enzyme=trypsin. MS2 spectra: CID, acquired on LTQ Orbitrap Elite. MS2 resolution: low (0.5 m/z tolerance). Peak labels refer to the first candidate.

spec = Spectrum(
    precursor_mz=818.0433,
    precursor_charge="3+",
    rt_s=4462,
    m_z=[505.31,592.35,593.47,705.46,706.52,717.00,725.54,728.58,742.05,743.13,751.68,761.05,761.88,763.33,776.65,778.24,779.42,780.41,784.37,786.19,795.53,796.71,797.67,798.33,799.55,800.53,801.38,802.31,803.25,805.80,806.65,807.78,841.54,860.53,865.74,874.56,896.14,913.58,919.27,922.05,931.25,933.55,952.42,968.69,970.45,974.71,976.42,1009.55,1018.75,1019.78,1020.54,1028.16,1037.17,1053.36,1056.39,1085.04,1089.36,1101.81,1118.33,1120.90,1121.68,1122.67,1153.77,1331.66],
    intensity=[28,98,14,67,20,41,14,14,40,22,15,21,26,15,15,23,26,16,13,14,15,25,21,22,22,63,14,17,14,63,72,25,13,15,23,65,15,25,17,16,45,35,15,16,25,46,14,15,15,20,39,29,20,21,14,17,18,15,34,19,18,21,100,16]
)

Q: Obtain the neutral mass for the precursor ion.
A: A neutral mass of 2451.108 Da follows from (m/z − 1.00728) × 3.

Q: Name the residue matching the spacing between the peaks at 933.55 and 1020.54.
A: The peaks are 86.99 apart, matching serine (S) with residue mass 87.03.

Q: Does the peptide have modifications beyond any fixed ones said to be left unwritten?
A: Yes, list oxidation on M6 and oxidation on M10.

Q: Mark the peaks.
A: y5 (505.31); y6 (592.35); y6 13C (593.47); y7 (705.46); y7 13C (706.52); b12++ (717.00); y14++ (742.05); y8-H2O (800.53); y8-H2O 13C (801.38); y15++ (806.65); b15++ (874.56); b16-H2O++ (922.05); b16++ (931.25); y9 (933.55); b8-H2O (952.42); b8 (970.45); b17++ (974.71); y10 (1020.54); y19++ (1037.17); y20++ (1101.81); b20++ (1118.33); b21++ (1153.77); b11 (1331.66)

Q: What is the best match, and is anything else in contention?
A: SYESNM[+15.9949]IETM[+15.9949]ITSDILSSEAAK, confident

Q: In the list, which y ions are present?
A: y5, y6, y7, y9, y10, y14, y15, y19 and y20.